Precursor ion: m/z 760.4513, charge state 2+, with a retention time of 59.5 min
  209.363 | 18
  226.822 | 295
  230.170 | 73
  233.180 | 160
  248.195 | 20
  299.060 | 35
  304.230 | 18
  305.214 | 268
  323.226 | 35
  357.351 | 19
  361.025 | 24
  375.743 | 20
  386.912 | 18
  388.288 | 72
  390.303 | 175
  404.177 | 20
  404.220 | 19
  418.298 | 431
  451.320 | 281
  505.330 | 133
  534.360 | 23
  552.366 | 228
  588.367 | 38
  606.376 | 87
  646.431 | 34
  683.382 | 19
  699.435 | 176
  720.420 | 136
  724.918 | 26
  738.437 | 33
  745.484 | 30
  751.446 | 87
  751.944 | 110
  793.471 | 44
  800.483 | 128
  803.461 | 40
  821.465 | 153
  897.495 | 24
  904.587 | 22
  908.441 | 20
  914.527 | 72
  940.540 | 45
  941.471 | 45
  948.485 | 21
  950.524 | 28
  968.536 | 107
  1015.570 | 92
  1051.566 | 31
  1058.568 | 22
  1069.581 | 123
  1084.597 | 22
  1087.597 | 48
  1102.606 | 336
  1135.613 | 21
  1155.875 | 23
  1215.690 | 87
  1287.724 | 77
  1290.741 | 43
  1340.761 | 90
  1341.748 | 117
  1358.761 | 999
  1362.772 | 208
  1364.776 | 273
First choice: (+304.21)-ISTNTFTK(+304.21) (very strong, 99%)
Precursor mass error: -1.5 ppm
Share of listed intensity explained: 53%
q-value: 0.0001
Species: Bdellovibrio bacteriovorus
Order taken from the database: none
Peak assignments: cleaved tag 305.214 | a1 390.303 | int(STNT) 404.177 | b1 418.298 | y1 451.320 | b2 505.330 | y2-H2O 534.360 | y2 552.366 | b3-H2O 588.367 | b3 606.376 | y3 699.435 | b4 720.420 | prec-H2O^2 751.446 | prec-NH3^2 751.944 | a5 793.471 | y4 800.483 | b5-H2O 803.461 | b5 821.465 | y5-NH3 897.495 | y5 914.527 | a6 940.540 | b6-H2O 950.524 | b6 968.536 | y6 1015.570 | b7-H2O 1051.566 | b7 1069.581 | y7-H2O 1084.597 | y7 1102.606

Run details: The sample comes from Bdellovibrio bacteriovorus HD100. Recorded for this sample: strain: HD100 and K-12 MG1655; material: cell pellet; genotype: wild type; medium: Ca/HEPES buffer. Protease used: trypsin. Acquired on Orbitrap Fusion Lumos.